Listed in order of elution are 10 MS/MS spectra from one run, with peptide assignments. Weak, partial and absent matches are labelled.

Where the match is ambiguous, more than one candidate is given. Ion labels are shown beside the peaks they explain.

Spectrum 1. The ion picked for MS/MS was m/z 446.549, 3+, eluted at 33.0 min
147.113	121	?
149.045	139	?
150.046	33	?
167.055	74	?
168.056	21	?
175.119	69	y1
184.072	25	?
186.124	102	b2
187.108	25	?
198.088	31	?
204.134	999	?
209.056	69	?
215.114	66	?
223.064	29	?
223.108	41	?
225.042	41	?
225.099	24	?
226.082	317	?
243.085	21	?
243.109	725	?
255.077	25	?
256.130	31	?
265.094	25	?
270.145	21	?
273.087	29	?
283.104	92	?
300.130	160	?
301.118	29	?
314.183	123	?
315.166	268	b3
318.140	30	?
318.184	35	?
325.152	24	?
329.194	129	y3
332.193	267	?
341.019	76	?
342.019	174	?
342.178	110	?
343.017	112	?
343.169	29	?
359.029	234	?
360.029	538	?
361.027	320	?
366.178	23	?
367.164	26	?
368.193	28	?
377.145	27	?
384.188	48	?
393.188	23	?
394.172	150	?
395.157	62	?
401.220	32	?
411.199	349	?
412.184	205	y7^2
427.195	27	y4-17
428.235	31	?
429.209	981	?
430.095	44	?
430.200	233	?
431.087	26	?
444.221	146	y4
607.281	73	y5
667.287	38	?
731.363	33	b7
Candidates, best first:
#1 KGELSSEYN[Deamidated]GPR [moderate, 65%]

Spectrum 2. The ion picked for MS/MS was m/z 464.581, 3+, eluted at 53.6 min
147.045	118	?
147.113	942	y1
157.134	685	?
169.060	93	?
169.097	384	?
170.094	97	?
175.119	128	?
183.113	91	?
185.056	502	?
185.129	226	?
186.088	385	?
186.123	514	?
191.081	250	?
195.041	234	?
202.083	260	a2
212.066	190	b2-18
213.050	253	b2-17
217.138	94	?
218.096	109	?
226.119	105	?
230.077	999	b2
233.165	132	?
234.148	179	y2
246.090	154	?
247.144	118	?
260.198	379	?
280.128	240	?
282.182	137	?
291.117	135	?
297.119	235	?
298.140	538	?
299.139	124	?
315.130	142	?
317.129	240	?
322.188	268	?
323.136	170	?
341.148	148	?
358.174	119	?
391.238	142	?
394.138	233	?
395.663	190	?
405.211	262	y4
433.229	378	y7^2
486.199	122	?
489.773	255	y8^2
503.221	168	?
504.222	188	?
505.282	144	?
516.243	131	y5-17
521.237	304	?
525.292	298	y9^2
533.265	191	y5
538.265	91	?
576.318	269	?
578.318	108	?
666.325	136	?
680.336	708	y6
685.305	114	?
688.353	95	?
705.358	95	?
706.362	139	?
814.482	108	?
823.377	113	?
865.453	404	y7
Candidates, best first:
#1 DNIAIK[Carbamidomethyl]FQGNSK [strong, 90%]
Calculated monoisotopic mass: 1390.7205 Da
Bonds covered: 9 of 11
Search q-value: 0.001

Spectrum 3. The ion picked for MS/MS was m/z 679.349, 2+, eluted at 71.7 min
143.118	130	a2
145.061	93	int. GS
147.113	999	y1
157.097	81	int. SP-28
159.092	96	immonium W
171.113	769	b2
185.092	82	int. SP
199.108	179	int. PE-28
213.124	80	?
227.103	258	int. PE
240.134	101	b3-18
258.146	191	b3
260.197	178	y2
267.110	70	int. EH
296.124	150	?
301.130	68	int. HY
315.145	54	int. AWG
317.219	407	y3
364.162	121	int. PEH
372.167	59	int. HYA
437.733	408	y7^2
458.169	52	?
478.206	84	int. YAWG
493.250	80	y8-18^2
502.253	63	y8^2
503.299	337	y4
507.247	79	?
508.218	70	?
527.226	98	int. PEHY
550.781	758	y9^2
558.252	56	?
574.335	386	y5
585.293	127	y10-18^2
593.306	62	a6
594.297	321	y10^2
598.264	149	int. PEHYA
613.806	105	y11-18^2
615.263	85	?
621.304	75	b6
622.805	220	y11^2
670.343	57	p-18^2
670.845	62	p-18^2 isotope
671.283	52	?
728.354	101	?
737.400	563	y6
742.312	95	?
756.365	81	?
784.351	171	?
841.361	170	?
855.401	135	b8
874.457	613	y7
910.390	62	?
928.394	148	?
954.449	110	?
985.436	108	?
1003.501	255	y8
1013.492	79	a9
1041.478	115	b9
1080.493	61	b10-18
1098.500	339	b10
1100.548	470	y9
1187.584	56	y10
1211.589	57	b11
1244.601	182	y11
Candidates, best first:
#1 IGSPEHYAWGIK [very strong, 99%]
Calculated monoisotopic mass: 1356.6826 Da
Bonds covered: 11 of 11
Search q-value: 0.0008

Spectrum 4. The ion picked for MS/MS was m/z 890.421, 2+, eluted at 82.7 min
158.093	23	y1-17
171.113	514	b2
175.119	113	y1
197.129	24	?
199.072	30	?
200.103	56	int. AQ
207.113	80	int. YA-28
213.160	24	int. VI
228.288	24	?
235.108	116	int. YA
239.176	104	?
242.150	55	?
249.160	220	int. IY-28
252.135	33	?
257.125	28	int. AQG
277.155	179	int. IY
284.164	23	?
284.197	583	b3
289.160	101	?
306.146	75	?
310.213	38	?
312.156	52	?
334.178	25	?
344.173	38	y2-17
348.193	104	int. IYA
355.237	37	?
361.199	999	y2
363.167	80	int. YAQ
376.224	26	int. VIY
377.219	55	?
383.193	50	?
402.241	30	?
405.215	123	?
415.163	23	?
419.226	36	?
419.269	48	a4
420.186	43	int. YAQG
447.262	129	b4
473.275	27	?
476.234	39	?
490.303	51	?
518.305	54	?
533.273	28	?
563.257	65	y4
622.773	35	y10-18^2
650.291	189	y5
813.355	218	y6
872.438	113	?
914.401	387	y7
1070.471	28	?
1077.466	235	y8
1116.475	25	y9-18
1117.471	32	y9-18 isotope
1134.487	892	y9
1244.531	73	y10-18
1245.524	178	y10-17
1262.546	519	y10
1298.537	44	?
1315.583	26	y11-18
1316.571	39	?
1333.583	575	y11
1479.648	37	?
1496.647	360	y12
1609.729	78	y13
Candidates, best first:
#1 AVIYAQGYTYSSDWR [very strong, 99%]
Calculated monoisotopic mass: 1778.8264 Da
Bonds covered: 12 of 14
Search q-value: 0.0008

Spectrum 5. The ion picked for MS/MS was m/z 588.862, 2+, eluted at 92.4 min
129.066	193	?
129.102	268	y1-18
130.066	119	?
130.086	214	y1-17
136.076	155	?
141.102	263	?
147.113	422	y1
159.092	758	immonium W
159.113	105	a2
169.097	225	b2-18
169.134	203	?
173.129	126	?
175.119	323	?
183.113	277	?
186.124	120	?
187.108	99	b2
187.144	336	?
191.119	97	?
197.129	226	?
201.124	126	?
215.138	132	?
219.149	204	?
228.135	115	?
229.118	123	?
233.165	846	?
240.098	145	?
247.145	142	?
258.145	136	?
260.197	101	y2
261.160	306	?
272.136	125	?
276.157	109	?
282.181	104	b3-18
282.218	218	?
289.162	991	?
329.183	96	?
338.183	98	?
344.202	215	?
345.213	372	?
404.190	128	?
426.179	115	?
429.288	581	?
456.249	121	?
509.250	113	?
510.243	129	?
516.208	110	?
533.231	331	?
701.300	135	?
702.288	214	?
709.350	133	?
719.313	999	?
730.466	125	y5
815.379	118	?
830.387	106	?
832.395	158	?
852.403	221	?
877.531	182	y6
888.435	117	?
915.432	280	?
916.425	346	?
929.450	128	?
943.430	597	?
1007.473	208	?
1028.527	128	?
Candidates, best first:
#1 VSLFVK[Carbamidomethyl]WIK [moderate, 70%]

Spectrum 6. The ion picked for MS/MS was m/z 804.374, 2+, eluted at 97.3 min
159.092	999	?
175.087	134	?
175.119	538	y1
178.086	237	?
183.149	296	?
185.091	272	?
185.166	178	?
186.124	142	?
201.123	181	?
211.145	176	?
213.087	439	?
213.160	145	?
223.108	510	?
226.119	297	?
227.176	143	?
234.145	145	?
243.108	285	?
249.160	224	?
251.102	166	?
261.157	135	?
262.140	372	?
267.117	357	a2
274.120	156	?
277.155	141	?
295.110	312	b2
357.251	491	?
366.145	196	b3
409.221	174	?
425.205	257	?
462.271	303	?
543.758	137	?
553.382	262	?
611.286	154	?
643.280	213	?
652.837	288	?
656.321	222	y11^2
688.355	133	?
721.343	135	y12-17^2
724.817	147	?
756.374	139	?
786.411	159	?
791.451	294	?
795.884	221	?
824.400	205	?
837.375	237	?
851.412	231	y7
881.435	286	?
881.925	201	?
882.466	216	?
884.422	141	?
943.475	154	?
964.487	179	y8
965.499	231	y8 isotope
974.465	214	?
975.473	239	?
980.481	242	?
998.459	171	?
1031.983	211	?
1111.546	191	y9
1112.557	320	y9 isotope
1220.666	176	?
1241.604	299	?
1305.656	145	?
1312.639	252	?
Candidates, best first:
#1 M[Oxidation]FAEFLNTEAFNR via the M+2 peak [very strong, 99%]
Calculated monoisotopic mass: 1604.7293 Da
Bonds covered: 6 of 12
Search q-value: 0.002

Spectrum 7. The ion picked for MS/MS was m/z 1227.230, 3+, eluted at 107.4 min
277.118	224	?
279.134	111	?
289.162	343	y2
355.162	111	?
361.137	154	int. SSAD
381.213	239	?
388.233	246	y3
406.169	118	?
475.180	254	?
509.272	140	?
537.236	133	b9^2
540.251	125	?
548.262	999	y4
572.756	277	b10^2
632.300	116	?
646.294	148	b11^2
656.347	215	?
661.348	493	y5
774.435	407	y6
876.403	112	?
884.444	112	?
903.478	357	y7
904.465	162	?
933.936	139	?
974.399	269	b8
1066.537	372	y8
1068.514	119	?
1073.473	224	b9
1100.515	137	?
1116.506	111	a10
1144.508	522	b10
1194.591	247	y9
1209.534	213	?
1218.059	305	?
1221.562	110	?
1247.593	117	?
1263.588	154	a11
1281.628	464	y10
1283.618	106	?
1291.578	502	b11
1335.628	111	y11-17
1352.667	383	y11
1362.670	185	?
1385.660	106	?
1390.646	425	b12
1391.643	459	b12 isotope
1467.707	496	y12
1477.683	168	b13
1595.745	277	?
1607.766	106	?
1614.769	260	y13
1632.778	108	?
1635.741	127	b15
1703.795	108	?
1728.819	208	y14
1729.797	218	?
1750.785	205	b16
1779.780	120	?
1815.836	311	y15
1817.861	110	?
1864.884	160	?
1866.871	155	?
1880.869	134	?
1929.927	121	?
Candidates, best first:
#1 C[Carbamidomethyl]LQEDRGDVAFVSSADLSNFDASQYELLC[Carbamidomethyl]VNR via the M+1 peak [moderate, 65%]
#2 C[Carbamidomethyl]LQEDRGDVAFVSSADLSN[Deamidated]FDASQYELLC[Carbamidomethyl]VNR [very weak, 20%]
The 1 Da shift has two readings: isotope or deamidation.

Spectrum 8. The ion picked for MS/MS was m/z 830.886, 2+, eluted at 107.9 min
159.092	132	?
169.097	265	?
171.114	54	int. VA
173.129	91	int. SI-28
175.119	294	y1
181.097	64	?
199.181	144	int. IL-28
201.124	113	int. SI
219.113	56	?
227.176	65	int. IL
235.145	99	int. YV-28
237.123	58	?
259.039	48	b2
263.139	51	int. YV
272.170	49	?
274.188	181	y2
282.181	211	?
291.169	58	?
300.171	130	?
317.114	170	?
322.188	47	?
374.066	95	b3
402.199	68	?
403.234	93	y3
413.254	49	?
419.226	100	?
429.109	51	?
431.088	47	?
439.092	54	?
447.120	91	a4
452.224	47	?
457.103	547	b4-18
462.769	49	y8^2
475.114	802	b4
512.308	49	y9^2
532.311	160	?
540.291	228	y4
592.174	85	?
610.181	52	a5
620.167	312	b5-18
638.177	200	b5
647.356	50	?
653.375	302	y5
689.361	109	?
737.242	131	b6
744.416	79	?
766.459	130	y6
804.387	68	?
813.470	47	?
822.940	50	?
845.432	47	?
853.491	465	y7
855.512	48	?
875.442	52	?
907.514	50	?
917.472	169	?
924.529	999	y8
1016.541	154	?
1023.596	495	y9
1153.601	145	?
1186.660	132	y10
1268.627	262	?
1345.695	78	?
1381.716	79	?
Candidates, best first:
#1 C[Pyro-carbamidomethyl]DDTYVASILHEVR [moderate, 75%]

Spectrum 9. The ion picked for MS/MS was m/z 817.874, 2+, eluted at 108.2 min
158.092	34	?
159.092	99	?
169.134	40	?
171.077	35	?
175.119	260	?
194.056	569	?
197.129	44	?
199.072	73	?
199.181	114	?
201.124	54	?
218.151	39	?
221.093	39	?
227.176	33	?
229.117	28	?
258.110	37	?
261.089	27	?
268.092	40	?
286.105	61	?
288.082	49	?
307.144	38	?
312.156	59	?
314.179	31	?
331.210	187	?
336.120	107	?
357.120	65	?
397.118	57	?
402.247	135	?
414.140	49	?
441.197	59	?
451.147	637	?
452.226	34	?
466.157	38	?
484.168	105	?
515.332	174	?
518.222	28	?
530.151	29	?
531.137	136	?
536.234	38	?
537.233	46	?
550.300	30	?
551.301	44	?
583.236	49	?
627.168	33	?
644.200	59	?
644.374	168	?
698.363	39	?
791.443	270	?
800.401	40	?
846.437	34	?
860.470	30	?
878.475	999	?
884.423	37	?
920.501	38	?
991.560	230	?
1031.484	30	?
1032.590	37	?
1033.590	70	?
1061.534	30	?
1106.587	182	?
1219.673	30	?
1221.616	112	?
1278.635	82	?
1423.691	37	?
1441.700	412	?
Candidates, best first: no confident match

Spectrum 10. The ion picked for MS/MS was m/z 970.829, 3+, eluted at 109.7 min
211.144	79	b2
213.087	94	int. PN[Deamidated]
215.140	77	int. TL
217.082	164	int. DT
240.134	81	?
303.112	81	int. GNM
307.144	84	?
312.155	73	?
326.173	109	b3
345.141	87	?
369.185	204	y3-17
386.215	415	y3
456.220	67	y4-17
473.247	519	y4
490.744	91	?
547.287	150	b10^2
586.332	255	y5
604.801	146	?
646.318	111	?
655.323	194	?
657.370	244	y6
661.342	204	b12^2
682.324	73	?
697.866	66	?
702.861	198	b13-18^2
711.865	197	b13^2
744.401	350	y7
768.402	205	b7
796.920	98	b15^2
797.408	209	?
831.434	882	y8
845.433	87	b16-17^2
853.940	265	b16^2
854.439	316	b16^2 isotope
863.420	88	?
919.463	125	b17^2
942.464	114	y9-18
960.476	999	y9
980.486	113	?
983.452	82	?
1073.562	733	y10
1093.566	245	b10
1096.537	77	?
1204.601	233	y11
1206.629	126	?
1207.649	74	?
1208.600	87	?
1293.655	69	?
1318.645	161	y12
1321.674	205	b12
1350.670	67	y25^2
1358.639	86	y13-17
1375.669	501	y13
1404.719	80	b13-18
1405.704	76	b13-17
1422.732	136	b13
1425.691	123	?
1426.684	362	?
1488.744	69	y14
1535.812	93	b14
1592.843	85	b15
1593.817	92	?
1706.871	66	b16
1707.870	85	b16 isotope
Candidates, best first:
#1 LPN[Deamidated]GQTRPLDIDTLGNMLESSALSPNR [strong, 90%]
Calculated monoisotopic mass: 2909.4553 Da
Bonds covered: 17 of 26
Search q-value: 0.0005

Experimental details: Sample origin: Bombyx mori. Sample conditions: material: whole animal; time: egg, freshly laid (white); stage: egg. Enzymatic digestion was performed using trypsin. Instrument: Orbitrap Exploris 480 (fragmentation by HCD).